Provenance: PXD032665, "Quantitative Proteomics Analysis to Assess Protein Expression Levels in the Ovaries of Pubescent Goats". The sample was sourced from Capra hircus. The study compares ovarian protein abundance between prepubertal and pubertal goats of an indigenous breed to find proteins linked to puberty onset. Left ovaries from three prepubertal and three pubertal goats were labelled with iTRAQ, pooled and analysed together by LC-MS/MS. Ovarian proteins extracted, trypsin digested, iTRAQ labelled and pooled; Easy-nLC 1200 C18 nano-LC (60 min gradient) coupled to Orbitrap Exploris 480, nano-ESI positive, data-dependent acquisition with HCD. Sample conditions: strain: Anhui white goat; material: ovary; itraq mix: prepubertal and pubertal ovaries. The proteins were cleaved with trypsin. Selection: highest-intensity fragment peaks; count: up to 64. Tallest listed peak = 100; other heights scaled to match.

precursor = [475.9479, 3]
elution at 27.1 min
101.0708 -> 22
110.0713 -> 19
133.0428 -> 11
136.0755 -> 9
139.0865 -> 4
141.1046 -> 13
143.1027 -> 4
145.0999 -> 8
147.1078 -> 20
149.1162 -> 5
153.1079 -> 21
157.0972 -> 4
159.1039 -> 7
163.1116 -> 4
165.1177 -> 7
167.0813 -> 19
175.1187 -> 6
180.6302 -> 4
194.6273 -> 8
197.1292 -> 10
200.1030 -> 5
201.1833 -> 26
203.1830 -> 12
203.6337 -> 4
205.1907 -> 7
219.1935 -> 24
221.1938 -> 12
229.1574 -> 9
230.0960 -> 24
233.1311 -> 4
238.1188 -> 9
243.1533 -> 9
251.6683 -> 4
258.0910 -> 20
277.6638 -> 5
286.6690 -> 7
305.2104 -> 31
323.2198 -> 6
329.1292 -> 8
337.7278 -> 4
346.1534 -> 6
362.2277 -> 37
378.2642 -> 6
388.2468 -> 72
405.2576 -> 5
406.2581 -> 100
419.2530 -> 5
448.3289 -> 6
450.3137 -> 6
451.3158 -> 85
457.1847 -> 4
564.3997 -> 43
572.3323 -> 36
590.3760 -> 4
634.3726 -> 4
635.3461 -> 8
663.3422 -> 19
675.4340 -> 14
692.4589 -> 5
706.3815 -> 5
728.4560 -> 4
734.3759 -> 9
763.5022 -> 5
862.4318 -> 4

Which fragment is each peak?
451.3158: y1, 564.3997: y2, 692.4589: y3, 763.5022: y4, 406.2581: b1, 663.3422: b3, 734.3759: b4, 862.4318: b5, 675.4340: y3-NH3, 378.2642: a1, 635.3461: a3, 706.3815: a4, 457.1847: int(PC(cam)AQ), 101.0708: imm. Q, 133.0428: imm. C(cam), 305.2104: intact tag

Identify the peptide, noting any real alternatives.
(itraq8)-TPC(cam)AQLK(itraq8), 0.98